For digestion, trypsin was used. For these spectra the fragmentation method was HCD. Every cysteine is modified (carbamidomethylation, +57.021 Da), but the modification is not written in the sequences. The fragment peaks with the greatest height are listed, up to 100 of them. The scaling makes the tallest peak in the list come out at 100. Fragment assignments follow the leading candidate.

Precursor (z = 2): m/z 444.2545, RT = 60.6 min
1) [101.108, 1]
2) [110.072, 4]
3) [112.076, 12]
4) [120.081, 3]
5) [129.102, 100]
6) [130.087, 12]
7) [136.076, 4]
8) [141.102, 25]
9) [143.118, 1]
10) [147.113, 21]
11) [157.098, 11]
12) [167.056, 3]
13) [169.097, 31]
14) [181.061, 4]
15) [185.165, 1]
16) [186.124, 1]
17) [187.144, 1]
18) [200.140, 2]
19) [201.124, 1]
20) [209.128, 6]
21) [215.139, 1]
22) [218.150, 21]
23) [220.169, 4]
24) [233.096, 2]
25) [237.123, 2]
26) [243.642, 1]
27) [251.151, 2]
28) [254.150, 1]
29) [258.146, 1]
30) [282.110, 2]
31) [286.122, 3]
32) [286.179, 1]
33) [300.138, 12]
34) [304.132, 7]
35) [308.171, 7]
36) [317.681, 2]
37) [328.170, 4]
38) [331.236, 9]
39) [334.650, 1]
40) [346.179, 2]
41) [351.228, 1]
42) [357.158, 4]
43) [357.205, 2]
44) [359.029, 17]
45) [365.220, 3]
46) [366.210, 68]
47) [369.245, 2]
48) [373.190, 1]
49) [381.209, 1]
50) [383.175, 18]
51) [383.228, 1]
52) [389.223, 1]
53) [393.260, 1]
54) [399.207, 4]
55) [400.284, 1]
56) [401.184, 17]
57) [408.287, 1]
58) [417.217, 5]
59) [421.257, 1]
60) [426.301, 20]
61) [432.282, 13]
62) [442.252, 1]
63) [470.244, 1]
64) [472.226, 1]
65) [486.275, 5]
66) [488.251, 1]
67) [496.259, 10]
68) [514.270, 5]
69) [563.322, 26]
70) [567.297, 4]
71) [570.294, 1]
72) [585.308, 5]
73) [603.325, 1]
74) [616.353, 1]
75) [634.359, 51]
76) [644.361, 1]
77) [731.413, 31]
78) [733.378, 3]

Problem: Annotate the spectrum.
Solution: 147.113: y1 | 218.150: y2 | 331.236: y3 | 432.282: y4 | 563.322: y5 | 634.359: y6 | 317.681: y6++ | 731.413: y7 | 366.210: y7++ | 157.098: b1 | 254.150: b2 | 130.087: y1-NH3 | 200.140: y2-H2O | 201.124: y2-NH3 | 616.353: y6-H2O | 357.205: y7-H2O++ | 129.102: a1 | 141.102: internal PA-CO | 169.097: internal PA | 187.144: internal TI-CO | 215.139: internal TI | 233.096: internal MT | 286.122: internal AMT-H2O | 286.179: internal TIA | 300.138: internal PAM | 304.132: internal AMT | 328.170: internal MTI-H2O | 346.179: internal MTI | 401.184: internal PAMT | 417.217: internal AMTI | 514.270: internal PAMTI | 585.308: internal PAMTIA | 101.108: Imm-K

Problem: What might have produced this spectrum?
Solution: (carb)-IPAMTIAK
Conf.: very strong, 99%

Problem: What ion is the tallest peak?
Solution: The peak at m/z 129.102 belongs to a1, i.e. the first residue (I), charge 1+, minus CO.

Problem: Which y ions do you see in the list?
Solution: y1, y2, y3, y4, y5, y6 and y7.

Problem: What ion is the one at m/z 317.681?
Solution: The signal at m/z 317.681 corresponds to y6++, namely the last 6 residues (AMTIAK), charge 2+.